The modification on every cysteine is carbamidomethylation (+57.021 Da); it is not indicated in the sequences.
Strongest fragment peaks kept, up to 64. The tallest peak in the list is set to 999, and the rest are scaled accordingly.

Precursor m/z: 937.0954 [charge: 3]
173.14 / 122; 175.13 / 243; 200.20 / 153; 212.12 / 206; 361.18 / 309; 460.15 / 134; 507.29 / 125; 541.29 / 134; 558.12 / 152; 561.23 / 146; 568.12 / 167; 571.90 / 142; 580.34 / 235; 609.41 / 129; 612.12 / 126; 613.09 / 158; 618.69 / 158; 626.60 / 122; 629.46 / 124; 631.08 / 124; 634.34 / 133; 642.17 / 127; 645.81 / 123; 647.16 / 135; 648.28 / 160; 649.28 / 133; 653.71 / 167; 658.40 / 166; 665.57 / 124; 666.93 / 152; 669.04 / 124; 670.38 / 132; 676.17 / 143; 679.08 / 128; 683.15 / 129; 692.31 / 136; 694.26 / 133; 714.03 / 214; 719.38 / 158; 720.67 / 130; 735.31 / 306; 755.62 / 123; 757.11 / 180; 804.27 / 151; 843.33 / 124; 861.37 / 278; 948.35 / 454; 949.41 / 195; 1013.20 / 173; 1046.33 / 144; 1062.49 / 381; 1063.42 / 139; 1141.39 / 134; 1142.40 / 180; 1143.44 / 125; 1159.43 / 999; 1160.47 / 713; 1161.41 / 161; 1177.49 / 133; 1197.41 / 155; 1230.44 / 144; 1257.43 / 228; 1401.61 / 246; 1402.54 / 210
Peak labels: y1 (175.13), y3 (361.18), y4 (460.15), y5 (561.23), y6 (648.28), y7 (735.31), y10 (1046.33), y12 (1257.43), y12++ (629.46), y24++ (1177.49), b2 (200.20), b10++ (507.29), b12 (1197.41), y8-H3PO4 (804.27), y9-H3PO4 (861.37), y10-H3PO4 (948.35), y11-H3PO4 (1062.49), y11-H2O (1142.40), y12-H3PO4 (1159.43), y13-H3PO4 (1230.44), y15-H3PO4 (1401.61), y10-H3PO4 isotope (949.41), y11-H3PO4 isotope (1063.42), y11-H2O isotope (1143.44), y15-H3PO4 isotope (1402.54)
Sequences that fit:
1. AQKEEGPADSLALGNAPNSGS(+79.97)SSTVGER	probable, 85%
2. AQKEEGPADSLALGNAPNSGSS(+79.97)STVGER	outside chance, 5%
The peaks do not settle the modification site.
Theoretical neutral mass: 2808.2563 Da; Error: +2.9 ppm; Share of listed intensity explained: 48%; Bonds covered: 12 of 27; Source protein: Protein LNK2 (LNK2, F4JCX9); Residues: 624-651; Species: Arabidopsis thaliana; Observed mass: 2808.264 Da; Residues the ladder does not order: A1-Q2, K3-E4, E5-S10, L11-A12, L13-A16, P17-N18, S19-S21, G26-E27

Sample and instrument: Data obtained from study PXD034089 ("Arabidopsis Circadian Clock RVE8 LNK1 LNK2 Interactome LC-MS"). In terms of species, the sample is from Arabidopsis thaliana. Recorded for this sample: material: seedlings; medium: half-strength Murashige and Skoog agar with 1% sucrose; setting: 12 h light:12 h dark, 22 °C; treatment: RVE8-HFC bait; genotype: RVE8p::RVE8-HFC in rve8-1 mutant; time: ZT9. Spectra were acquired on Orbitrap Fusion Lumos. Fragment tolerance: 0.5 m/z.